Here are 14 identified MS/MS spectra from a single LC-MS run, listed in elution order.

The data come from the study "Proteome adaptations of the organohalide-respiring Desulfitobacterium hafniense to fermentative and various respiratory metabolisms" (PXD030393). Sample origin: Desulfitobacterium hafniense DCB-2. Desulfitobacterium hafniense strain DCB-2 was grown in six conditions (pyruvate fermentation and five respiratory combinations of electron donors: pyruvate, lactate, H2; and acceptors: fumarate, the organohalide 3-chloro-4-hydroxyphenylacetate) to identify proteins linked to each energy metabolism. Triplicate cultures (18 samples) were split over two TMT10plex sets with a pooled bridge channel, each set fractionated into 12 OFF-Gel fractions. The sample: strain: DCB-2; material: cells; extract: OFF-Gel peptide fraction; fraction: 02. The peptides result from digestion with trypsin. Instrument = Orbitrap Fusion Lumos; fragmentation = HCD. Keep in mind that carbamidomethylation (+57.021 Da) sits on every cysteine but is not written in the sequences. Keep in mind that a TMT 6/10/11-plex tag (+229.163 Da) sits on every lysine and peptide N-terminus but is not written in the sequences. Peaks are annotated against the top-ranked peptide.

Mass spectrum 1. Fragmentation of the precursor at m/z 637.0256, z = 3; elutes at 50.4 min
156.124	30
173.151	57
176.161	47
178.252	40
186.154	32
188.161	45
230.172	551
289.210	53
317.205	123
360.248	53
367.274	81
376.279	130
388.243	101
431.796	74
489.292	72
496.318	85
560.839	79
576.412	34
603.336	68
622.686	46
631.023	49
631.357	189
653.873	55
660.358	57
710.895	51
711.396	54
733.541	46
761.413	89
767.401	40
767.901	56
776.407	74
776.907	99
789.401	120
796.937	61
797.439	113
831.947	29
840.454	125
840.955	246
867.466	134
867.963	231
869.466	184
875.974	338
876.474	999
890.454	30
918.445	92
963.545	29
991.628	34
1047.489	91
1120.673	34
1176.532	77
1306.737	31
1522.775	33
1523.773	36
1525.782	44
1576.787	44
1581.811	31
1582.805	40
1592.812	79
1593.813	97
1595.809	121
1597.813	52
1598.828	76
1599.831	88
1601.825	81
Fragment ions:
376.279	y1
733.541	y2
367.274	y2²⁺
431.796	y3²⁺
991.628	y4
496.318	y4²⁺
1120.673	y5
560.839	y5²⁺
1306.737	y7
653.873	y7²⁺
710.895	y8²⁺
761.413	y9²⁺
796.937	y10²⁺
317.205	b1
388.243	b2
489.292	b3
603.336	b4
660.358	b5
789.401	b6
918.445	b7
1047.489	b8
1176.532	b9
767.401	b10²⁺
289.210	a1
360.248	a2
890.454	a7
631.023	p-H2O³⁺
631.357	p-NH3³⁺
230.172	intact tag
711.396	y8²⁺ M+1
767.901	b10²⁺ M+1
797.439	y10²⁺ M+1
Suggested sequence: SATNGEEEEKK (prob. 0.99)

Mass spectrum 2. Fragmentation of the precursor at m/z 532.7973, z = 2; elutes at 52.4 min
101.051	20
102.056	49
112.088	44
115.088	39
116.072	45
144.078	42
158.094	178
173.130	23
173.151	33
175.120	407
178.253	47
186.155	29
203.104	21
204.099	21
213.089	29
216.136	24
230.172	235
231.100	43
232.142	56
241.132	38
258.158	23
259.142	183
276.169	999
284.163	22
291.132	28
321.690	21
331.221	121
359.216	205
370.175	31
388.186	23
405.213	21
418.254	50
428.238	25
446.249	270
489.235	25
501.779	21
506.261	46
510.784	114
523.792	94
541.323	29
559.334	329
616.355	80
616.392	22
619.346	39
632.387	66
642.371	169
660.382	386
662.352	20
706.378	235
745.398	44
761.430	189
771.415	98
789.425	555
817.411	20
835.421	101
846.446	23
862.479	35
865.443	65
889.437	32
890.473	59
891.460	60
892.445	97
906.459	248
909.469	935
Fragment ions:
175.120	y1
276.169	y2
405.213	y3
506.261	y4
619.346	y5
706.378	y6
359.216	b1
446.249	b2
559.334	b3
660.382	b4
789.425	b5
890.473	b6
158.094	y1-NH3
258.158	y2-H2O
259.142	y2-NH3
388.186	y3-NH3
489.235	y4-NH3
428.238	b2-H2O
541.323	b3-H2O
642.371	b4-H2O
771.415	b5-H2O
331.221	a1
418.254	a2
632.387	a4
761.430	a5
862.479	a6
523.792	p-H2O²⁺
203.104	int. TE-CO
213.089	int. TE-H2O
231.100	int. TE
102.056	Imm-E
112.088	Imm-R-NH3
230.172	intact tag
Suggested sequence: ESLTETR (prob. 0.99)

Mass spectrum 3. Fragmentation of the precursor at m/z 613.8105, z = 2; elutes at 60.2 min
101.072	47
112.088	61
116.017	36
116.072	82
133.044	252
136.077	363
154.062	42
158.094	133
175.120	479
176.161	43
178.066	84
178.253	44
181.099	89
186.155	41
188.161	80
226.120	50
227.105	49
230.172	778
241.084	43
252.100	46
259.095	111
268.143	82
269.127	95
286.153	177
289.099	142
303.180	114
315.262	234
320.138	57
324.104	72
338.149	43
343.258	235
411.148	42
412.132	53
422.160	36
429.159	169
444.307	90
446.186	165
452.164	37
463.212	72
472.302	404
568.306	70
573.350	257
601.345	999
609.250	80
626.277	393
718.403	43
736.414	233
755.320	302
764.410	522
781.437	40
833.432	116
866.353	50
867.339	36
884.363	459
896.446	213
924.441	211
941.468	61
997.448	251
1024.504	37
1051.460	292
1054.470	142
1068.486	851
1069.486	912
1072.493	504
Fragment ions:
175.120	y1
303.180	y2
463.212	y3
626.277	y4
755.320	y5
884.363	y6
343.258	b1
472.302	b2
601.345	b3
764.410	b4
924.441	b5
158.094	y1-NH3
286.153	y2-NH3
446.186	y3-NH3
609.250	y4-NH3
866.353	y6-H2O
867.339	y6-NH3
315.262	a1
444.307	a2
573.350	a3
736.414	a4
896.446	a5
241.084	int. EE-H2O
259.095	int. EE
289.099	int. CQ
324.104	int. YC
422.160	int. EEY
452.164	int. YCQ
101.072	Imm-Q
112.088	Imm-R-NH3
133.044	Imm-C(cam)
136.077	Imm-Y
230.172	intact tag
Suggested sequence: IEEYCQR (prob. 0.99)

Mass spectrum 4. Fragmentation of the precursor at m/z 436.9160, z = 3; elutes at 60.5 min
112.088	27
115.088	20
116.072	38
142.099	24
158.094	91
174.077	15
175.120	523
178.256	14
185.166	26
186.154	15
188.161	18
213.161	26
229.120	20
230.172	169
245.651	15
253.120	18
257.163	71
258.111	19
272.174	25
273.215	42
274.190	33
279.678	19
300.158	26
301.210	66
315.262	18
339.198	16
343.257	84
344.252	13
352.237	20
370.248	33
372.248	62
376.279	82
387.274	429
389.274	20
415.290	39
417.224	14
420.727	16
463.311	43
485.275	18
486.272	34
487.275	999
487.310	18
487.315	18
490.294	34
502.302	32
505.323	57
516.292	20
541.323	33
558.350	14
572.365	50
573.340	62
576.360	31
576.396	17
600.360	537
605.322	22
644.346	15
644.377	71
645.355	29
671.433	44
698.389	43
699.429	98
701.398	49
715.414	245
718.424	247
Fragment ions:
376.279	y1
505.323	y2
576.360	y3
343.257	b1
490.294	b2
605.322	b3
487.310	y2-H2O
558.350	y3-H2O
279.678	y3-H2O²⁺
541.323	b3-CH4SO
315.262	a1
230.172	intact tag
Suggested sequence: LM[Oxidation]DQAEK (prob. 0.90)

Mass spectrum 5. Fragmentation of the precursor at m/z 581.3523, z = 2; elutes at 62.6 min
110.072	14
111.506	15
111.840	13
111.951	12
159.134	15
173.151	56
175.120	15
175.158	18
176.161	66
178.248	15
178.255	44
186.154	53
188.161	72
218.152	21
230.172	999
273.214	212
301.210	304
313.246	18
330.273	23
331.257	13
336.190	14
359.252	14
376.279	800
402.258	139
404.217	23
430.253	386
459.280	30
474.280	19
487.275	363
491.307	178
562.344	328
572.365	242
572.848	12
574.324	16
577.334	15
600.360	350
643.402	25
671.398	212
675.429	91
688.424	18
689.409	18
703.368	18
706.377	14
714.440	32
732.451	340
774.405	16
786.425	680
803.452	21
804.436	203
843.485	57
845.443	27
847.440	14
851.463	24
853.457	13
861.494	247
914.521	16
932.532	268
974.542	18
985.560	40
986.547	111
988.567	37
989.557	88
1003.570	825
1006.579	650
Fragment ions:
376.279	y1
491.307	y2
562.344	y3
675.429	y4
732.451	y5
861.494	y6
301.210	b1
430.253	b2
487.275	b3
600.360	b4
671.398	b5
786.425	b6
359.252	y1-NH3
474.280	y2-NH3
714.440	y5-H2O
843.485	y6-H2O
273.214	a1
402.258	a2
459.280	a3
572.365	a4
643.402	a5
230.172	intact tag
Suggested sequence: AEGIADK (prob. 0.99)

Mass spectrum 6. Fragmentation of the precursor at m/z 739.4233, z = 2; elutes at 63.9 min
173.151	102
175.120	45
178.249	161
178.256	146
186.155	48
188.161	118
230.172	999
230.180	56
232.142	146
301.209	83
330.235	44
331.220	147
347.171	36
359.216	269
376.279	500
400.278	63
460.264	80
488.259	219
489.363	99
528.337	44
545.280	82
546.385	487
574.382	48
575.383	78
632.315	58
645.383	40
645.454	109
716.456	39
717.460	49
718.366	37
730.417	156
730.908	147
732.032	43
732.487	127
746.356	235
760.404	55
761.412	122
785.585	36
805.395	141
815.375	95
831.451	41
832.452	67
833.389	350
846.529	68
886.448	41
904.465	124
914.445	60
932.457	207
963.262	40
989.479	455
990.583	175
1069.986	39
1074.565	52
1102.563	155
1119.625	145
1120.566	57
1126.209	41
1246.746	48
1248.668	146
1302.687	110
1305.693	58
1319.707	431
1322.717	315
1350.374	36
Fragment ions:
376.279	y1
489.363	y2
546.385	y3
645.454	y4
732.487	y5
846.529	y6
990.583	y8
1119.625	y9
359.216	b1
488.259	b2
545.280	b3
632.315	b4
746.356	b5
833.389	b6
932.457	b7
989.479	b8
1102.563	b9
815.375	b6-H2O
914.445	b7-H2O
331.220	a1
460.264	a2
718.366	a5
805.395	a6
904.465	a7
1074.565	a9
730.417	p-H2O²⁺
730.908	p-NH3²⁺
230.172	intact tag
Suggested sequence: EEGSNSVGIK (prob. 0.99)

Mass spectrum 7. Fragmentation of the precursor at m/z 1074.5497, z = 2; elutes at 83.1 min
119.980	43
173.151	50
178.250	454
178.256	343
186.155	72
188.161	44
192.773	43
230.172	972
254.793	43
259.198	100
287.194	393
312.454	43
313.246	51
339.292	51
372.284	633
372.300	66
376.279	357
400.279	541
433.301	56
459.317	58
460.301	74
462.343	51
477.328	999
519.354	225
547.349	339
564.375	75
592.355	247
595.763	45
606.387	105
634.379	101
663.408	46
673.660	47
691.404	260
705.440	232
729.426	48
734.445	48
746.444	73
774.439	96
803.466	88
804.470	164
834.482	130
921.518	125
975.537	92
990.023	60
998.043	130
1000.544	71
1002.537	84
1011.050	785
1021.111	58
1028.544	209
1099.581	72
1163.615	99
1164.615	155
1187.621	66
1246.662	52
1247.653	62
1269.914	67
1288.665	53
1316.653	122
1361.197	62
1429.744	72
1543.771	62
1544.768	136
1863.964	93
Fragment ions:
376.279	y1
477.328	y2
592.355	y3
705.440	y4
834.482	y5
921.518	y6
1163.615	y9
287.194	b1
400.279	b2
547.349	b3
634.379	b4
691.404	b5
459.317	y2-H2O
460.301	y2-NH3
1246.662	y10-CH4SO
774.439	b6-CH4SO
259.198	a1
372.284	a2
519.354	a3
606.387	a4
663.408	a5
230.172	intact tag
Suggested sequence: GIFSGM[Oxidation]M[Oxidation]GNASEIDTK (prob. 0.99)

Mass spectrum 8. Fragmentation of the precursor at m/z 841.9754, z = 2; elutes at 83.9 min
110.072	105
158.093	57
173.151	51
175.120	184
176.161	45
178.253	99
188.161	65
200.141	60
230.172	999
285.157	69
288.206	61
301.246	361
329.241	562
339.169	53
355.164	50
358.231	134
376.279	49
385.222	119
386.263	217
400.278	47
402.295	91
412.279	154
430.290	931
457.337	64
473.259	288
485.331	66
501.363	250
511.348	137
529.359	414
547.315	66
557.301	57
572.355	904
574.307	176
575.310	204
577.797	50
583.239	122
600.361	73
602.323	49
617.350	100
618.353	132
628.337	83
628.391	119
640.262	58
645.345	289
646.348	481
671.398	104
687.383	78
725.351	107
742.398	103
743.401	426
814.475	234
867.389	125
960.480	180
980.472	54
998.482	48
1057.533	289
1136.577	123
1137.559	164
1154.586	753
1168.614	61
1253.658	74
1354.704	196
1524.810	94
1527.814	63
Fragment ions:
175.120	y1
288.206	y2
572.355	y5
687.383	y6
960.480	y9
1057.533	y10
1154.586	y11
577.797	y11²⁺
1253.658	y12
1354.704	y13
329.241	b1
430.290	b2
529.359	b3
1168.614	b10
158.093	y1-NH3
385.222	y3-NH3
1136.577	y11-H2O
1137.559	y11-NH3
412.279	b2-H2O
511.348	b3-H2O
301.246	a1
402.295	a2
501.363	a3
285.157	int. GLN
339.169	int. PPGS
583.239	int. PPGSED
230.172	intact tag
Suggested sequence: VTVPPGSEDGLNLR (prob. 0.99)

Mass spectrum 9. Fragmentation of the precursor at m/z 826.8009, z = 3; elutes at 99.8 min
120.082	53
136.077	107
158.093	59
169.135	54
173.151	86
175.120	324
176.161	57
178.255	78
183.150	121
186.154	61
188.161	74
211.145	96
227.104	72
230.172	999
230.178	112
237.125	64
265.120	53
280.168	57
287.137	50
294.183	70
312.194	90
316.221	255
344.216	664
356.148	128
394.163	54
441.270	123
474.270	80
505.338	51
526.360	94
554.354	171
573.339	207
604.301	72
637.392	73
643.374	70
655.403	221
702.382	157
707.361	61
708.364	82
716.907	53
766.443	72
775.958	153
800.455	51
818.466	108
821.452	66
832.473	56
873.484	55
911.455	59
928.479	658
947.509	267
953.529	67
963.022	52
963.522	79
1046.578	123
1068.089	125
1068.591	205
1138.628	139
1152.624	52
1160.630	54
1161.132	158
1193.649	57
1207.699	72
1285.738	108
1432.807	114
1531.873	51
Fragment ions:
175.120	y1
474.270	y4
573.339	y5
702.382	y6
928.479	y8
1285.738	y9
643.374	y9²⁺
1432.807	y10
716.907	y10²⁺
1531.873	y11
766.443	y11²⁺
963.022	y14²⁺
1068.089	y16²⁺
344.216	b1
441.270	b2
554.354	b3
655.403	b4
818.466	b5
947.509	b6
1046.578	b7
1193.649	b8
775.958	b9²⁺
953.529	b12²⁺
158.093	y1-NH3
287.137	y2-NH3
911.455	y8-NH3
637.392	b4-H2O
800.455	b5-H2O
316.221	a1
526.360	a3
183.150	int. PL-CO
211.145	int. PL
227.104	int. PE
237.125	int. TY-CO
265.120	int. TY
294.183	int. PLT-H2O
312.194	int. PLT
356.148	int. PEE
394.163	int. TYE
505.338	int. FK
604.301	int. PLTYE
120.082	Imm-F
136.077	Imm-Y
230.172	intact tag
963.522	y14²⁺ M+1
1068.591	y16²⁺ M+1
Suggested sequence: NPLTYEVFKPEEVGLER (prob. 0.99)

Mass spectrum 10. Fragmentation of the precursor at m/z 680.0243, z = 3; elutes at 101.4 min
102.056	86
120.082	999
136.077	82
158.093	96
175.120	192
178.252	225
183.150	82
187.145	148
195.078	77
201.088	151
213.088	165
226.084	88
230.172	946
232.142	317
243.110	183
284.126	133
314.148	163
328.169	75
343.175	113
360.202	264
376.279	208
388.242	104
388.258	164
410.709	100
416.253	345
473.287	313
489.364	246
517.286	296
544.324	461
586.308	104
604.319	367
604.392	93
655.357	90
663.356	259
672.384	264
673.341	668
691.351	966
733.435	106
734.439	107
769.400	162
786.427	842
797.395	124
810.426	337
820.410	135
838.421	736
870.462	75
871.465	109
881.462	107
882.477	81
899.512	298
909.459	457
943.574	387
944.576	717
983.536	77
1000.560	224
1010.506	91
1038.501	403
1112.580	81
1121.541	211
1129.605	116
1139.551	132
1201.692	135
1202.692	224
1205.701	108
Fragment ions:
175.120	y1
232.142	y2
360.202	y3
473.287	y4
544.324	y5
672.384	y6
786.427	y7
899.512	y8
1000.560	y9
1129.605	y10
388.242	b2
517.286	b3
604.319	b4
691.351	b5
838.421	b6
909.459	b7
1038.501	b8
1139.551	b9
158.093	y1-NH3
343.175	y3-NH3
655.357	y6-NH3
769.400	y7-NH3
983.536	y9-NH3
1112.580	y10-NH3
586.308	b4-H2O
673.341	b5-H2O
820.410	b6-H2O
1121.541	b9-H2O
663.356	a5
810.426	a6
881.462	a7
1010.506	a8
201.088	int. AE
243.110	int. NQ
314.148	int. NQA
102.056	Imm-E
120.082	Imm-F
230.172	intact tag
Suggested sequence: GTESSFAETLNQALQGR (prob. 0.99)

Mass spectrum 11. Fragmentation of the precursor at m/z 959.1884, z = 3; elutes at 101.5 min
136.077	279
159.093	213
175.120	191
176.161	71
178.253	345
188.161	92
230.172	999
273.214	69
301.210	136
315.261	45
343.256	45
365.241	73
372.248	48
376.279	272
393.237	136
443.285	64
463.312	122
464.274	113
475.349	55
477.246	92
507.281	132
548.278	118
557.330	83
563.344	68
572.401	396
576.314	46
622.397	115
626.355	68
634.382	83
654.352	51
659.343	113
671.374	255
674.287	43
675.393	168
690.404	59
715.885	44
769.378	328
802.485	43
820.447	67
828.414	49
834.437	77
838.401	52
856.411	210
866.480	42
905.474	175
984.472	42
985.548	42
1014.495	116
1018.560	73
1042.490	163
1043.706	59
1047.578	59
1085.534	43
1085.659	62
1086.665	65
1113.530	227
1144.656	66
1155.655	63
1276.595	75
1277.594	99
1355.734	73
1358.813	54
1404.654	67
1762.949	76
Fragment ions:
376.279	y1
475.349	y2
572.401	y3
1043.706	y5
622.397	y7²⁺
1358.813	y8
393.237	b1
507.281	b2
654.352	b3
769.378	b4
856.411	b5
1042.490	b6
1113.530	b7
1276.595	b8
1404.654	b9
838.401	b5-H2O
365.241	a1
626.355	a3
828.414	a5
1014.495	a6
1085.534	a7
136.077	Imm-Y
159.093	Imm-W
230.172	intact tag
1277.594	b8 M+1
Suggested sequence: YNFDSWAYQLDAENKPVK (prob. 0.99)

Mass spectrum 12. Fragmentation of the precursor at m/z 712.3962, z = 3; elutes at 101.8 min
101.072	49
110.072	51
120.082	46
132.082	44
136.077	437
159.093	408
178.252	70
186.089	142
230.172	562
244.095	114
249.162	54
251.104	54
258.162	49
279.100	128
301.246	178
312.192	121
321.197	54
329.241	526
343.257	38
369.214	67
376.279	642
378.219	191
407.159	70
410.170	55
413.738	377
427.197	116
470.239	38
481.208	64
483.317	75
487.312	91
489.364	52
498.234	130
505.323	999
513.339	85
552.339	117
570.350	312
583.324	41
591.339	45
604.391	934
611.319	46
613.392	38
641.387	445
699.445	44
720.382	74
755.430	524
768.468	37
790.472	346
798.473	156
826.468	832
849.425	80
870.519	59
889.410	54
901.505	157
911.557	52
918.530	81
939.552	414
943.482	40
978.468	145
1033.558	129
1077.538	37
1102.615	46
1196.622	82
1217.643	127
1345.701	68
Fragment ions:
376.279	y1
505.323	y2
604.391	y3
790.472	y4
918.530	y5
1033.558	y6
1196.622	y7
329.241	b1
483.317	b3
570.350	b4
641.387	b5
755.430	b6
826.468	b7
939.552	b8
1102.615	b9
1217.643	b10
1345.701	b11
487.312	y2-H2O
901.505	y5-NH3
552.339	b4-H2O
301.246	a1
613.392	a5
798.473	a7
911.557	a8
186.089	int. AN
244.095	int. DQ
251.104	int. YD-CO
279.100	int. YD
407.159	int. YDQ
427.197	int. PGSAN
498.234	int. PGSANA
101.072	Imm-Q
136.077	Imm-Y
159.093	Imm-W
230.172	intact tag
Suggested sequence: VPGSANALYDQWVEK (prob. 0.99)

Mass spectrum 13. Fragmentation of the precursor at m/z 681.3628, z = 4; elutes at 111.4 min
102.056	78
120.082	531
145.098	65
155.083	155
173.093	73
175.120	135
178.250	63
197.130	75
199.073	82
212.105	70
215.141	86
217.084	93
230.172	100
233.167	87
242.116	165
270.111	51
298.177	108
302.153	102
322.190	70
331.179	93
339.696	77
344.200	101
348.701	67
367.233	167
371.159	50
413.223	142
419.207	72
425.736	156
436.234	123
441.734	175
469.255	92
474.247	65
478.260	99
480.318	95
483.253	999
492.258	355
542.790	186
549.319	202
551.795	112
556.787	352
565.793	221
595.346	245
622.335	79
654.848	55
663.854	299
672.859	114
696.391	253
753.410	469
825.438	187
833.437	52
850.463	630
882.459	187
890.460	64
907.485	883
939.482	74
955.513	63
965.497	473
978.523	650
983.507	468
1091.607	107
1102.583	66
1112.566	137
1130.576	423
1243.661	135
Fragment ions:
175.120	y1
322.190	y2
436.234	y3
549.319	y4
753.410	y6
850.463	y7
425.736	y7²⁺
907.485	y8
978.523	y9
1091.607	y10
367.233	b1
480.318	b2
595.346	b3
298.177	b3²⁺
696.391	b4
348.701	b4²⁺
825.438	b5
413.223	b5²⁺
882.459	b6
441.734	b6²⁺
983.507	b7
492.258	b7²⁺
1130.576	b8
565.793	b8²⁺
1243.661	b9
622.335	b9²⁺
672.859	b10²⁺
419.207	y3-NH3
833.437	y7-NH3
890.460	y8-NH3
339.696	b4-H2O²⁺
965.497	b7-H2O
483.253	b7-H2O²⁺
1112.566	b8-H2O
556.787	b8-H2O²⁺
663.854	b10-H2O²⁺
955.513	a7
1102.583	a8
145.098	int. TA-CO
155.083	int. GP
173.093	int. TA
197.130	int. IT-H2O
199.073	int. DT-H2O
212.105	int. GPG
215.141	int. IT
217.084	int. DT
302.153	int. PGF
102.056	Imm-E
120.082	Imm-F
230.172	intact tag
Suggested sequence: HLDTEGTFITASEIAGPGFINFR (prob. 0.99)

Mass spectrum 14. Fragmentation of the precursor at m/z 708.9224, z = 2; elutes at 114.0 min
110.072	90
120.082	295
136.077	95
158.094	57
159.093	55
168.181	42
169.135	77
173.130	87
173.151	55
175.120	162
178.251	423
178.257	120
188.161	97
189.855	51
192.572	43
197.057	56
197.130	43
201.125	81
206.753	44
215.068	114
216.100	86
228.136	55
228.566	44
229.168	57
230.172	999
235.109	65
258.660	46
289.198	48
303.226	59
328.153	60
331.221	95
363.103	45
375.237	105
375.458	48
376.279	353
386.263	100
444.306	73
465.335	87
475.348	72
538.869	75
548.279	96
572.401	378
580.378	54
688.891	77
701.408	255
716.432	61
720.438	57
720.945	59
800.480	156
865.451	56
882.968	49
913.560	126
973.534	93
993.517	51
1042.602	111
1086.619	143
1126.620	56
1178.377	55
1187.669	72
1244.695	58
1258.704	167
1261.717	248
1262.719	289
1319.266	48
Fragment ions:
175.120	y1
375.237	y3
716.432	y6
973.534	y8
1086.619	y9
331.221	b1
444.306	b2
701.408	b4
800.480	b5
913.560	b6
1042.602	b7
158.094	y1-NH3
303.226	a1
230.172	intact tag
Suggested sequence: TLQEVLESLR (prob. 0.99)